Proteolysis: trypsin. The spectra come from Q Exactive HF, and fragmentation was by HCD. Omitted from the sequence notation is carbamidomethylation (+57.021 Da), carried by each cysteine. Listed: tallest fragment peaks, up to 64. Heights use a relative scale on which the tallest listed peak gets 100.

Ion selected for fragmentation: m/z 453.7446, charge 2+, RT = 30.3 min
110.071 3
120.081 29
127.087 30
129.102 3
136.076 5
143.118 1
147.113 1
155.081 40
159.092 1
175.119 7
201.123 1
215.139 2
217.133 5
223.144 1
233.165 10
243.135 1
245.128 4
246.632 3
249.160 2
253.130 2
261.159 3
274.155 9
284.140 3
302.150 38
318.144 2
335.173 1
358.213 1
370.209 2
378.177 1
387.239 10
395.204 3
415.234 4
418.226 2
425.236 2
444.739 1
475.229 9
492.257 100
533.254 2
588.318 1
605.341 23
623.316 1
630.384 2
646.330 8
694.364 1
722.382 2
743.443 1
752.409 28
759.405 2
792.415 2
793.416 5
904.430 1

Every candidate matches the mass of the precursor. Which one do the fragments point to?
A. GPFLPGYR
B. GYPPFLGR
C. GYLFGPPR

GPFLPGYR, choice A.

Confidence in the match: 99%
Peak identities: 120.081 = F immonium; 127.087 = a2+; 136.076 = Y immonium; 155.081 = b2+; 175.119 = y1+; 217.133 = int(PF-CO); 233.165 = int(FL-CO); 245.128 = int(PF); 246.632 = y4++; 261.159 = int(FL); 274.155 = a3+; 284.140 = b3-H2O+; 302.150 = b3+; 318.144 = int(PGY); 358.213 = int(PFL); 378.177 = y3-NH3+; 387.239 = a4+; 395.204 = y3+; 415.234 = b4+; 425.236 = y7++; 444.739 = prec-H2O++; 475.229 = y4-NH3+; 492.257 = y4+; 588.318 = y5-NH3+; 605.341 = y5+; 752.409 = y6+